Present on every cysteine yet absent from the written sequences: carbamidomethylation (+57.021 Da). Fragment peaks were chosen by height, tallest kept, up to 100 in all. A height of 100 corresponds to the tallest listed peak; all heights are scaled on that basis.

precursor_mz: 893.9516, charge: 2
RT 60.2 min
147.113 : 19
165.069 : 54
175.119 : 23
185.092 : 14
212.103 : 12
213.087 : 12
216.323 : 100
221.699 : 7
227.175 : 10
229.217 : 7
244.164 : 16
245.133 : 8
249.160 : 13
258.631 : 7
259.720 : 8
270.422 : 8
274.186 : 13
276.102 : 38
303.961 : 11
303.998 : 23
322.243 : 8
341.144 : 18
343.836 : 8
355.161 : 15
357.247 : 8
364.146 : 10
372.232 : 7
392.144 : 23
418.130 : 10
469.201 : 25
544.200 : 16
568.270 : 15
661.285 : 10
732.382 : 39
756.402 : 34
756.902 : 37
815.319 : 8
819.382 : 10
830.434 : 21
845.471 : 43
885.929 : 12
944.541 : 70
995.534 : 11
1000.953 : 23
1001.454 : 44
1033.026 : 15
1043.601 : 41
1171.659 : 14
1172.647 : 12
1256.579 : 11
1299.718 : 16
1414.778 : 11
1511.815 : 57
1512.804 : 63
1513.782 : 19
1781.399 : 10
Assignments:
175.119 y1
212.103 b2-CH4SO
274.186 y2
276.102 b2
341.144 internal QPD
469.201 internal QPDQ
568.270 internal PDQQV
732.382 y6
756.402 y13²⁺
756.902 y13²⁺+i
845.471 y7
944.541 y8
1043.601 y9
1171.659 y10
1299.718 y11
1511.815 y13
Peptide candidates: {"M(ox)QPDQQVVINCAIVR": "99%"}
Error: +1.2 ppm; Bond coverage: 9 of 14

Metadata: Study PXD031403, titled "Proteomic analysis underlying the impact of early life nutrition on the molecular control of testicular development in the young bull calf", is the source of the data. Sample origin: Bos taurus. Conditions of this sample: material: testes parenchyma. The digest was prepared with trypsin. Instrument: Q Exactive; fragmentation: HCD.